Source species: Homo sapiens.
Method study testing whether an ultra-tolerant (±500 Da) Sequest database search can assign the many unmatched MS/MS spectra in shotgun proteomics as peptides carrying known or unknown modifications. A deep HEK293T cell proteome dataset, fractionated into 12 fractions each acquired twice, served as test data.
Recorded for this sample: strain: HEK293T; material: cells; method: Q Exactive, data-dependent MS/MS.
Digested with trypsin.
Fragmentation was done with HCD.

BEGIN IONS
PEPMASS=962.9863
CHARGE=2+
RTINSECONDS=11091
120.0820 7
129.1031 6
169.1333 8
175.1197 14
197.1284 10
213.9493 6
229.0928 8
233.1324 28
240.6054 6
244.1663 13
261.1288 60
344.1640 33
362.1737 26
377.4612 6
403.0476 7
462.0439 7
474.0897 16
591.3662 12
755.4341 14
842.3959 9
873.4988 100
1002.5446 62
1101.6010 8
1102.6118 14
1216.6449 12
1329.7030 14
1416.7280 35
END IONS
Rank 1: M[+15.9949]LTFSNNVEPANGFLVR
Match confidence: 99%
Modified residues: oxidation on M1
Elemental formula: C85H133N23O26S
Theoretical neutral mass: 1923.9513 Da
Explained intensity: 77%
Species: Homo sapiens
Peak identities:
- 175.1197: y1
- 591.3662: y5
- 873.4988: y8
- 1002.5446: y9
- 1101.6010: y10
- 1329.7030: y12
- 1416.7280: y13
- 261.1288: b2
- 362.1737: b3
- 197.1284: b2-CH4SO
- 344.1640: b3-H2O
- 233.1324: a2
- 229.0928: int(NN)
- 120.0820: Imm-F